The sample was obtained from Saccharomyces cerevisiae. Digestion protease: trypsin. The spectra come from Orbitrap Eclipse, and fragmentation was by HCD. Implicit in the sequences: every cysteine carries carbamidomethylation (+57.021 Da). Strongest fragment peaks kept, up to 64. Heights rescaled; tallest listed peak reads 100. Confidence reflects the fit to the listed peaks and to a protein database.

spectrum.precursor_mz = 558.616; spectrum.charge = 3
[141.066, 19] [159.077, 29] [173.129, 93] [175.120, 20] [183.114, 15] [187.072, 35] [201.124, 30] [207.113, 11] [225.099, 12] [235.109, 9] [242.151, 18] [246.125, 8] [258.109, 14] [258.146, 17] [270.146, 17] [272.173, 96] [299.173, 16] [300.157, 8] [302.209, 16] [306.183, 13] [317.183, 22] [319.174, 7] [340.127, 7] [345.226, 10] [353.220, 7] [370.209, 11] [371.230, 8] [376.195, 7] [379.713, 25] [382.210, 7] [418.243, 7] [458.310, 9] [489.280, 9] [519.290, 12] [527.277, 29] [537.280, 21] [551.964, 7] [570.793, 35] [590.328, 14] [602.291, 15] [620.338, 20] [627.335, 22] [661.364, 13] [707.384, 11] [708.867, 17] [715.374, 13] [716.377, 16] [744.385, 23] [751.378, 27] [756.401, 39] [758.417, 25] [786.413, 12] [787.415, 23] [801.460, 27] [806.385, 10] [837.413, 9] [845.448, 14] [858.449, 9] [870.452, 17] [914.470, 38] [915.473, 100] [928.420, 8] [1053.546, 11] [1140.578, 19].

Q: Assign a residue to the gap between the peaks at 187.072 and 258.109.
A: The spacing comes out at 71.037. That corresponds to alanine (A), residue mass 71.037.

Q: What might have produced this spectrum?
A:
  GEAYISHDGGQTIK[Acetyl]R [99%]

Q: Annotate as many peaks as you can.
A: y10 2+ = 570.79, b2 = 187.07, y9 2+ = 527.28, a2 = 159.08, y7 = 801.46, y13 2+ = 744.39, y11 2+ = 627.34, y1 = 175.12, y10 = 1140.58, y12 2+ = 708.87, b3 = 258.11, y9 = 1053.55, y2 = 345.23, y3 = 458.31, precursor 2+ = 837.41, internal SHD = 340.13

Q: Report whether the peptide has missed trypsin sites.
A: Missed sites: 0.